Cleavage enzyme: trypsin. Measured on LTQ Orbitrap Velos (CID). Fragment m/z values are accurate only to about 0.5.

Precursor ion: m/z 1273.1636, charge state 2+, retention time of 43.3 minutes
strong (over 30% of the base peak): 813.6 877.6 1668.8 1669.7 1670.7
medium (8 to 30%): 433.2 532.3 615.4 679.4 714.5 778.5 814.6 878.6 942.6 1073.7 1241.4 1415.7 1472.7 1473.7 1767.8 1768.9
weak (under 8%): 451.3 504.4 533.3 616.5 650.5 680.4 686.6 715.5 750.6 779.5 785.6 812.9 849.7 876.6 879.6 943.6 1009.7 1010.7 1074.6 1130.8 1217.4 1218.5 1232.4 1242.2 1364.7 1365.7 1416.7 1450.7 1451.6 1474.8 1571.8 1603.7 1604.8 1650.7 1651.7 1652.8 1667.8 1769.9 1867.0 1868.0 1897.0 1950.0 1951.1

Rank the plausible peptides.
[iTRAQ8plex]-QVM[Oxidation]VVPVGPTC[Carbamidomethyl]DEYAQK[iTRAQ8plex]
Reliability: 99%

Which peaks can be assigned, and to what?
* 451.3 = y1
* 650.5 = y3
* 813.6 = y4
* 942.6 = y5
* 1415.7 = y9
* 1472.7 = y10
* 1571.8 = y11
* 1668.8 = y12
* 1767.8 = y13
* 1867.0 = y14
* 433.2 = b1
* 532.3 = b2
* 679.4 = b3
* 778.5 = b4
* 877.6 = b5
* 1073.7 = b7
* 1130.8 = b8
* 1603.7 = b12
* 1651.7 = y12-NH3
* 1950.0 = b15-NH3
* 504.4 = a2
* 750.6 = a4
* 849.7 = a5
* 533.3 = b2+i
* 680.4 = b3+i
* 779.5 = b4+i
* 814.6 = y4+i
* 878.6 = b5+i
* 943.6 = y5+i
* 1074.6 = b7+i
* 1416.7 = y9+i
* 1473.7 = y10+i
* 1604.8 = b12+i
* 1652.8 = y12-NH3+i
* 1669.7 = y12+i
* 1768.9 = y13+i
* 1951.1 = b15-NH3+i

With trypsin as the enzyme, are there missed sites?
Missed cleavages: none.